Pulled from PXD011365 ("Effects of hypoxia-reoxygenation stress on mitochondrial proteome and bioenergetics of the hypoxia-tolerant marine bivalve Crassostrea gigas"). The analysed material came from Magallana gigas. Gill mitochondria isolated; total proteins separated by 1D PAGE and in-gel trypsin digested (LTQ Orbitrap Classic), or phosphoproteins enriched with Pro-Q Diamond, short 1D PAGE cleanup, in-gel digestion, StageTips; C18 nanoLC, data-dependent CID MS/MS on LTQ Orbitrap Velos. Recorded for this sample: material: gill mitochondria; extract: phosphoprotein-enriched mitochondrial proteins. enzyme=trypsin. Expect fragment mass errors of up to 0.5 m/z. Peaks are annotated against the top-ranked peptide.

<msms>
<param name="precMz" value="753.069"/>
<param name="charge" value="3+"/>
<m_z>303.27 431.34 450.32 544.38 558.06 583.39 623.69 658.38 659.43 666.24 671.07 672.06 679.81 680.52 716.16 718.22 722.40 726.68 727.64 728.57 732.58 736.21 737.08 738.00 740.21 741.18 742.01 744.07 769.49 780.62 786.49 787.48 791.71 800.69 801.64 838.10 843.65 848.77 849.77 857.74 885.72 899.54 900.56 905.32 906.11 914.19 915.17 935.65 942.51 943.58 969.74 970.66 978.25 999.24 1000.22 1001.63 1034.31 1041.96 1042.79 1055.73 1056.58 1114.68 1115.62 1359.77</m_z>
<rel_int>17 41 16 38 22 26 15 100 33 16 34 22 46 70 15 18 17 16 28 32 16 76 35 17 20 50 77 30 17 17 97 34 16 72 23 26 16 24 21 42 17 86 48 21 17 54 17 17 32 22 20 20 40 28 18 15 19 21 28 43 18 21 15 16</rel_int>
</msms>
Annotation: y2 +QR 303.27, y3 +Q 431.34, y4 +L 544.38, y5 +N 658.38, y6 +Q 786.49, y10 1114.68, y10^2 558.06, y14^2 780.62, y15^2 +D 838.10, b5 583.39, b15^2 800.69, b16^2 +N 857.74, b17^2 +L 914.19, b18^2 +Q 978.25, b19^2 +Q 1041.96, y6-NH3 769.49, b15-H2O^2 791.71, b8^2 or y7^2 450.32, b13-H2O^2 or y12-H2O^2 671.07, b13^2 or y12^2 679.81, y7 or b8 899.54, y5 isotope 659.43, y6 isotope 787.48, y10 isotope 1115.62
Best hit: LKDIIDSNPFGSALQNLQQR
Confidence: confident
Alternative assignments: none in contention
PTMs: none
Formula: C98H161N29O32
Calculated monoisotopic mass: 2256.1862 Da
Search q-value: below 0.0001
Stretches of unproven order: L1-I5, S7-F10, G11-L14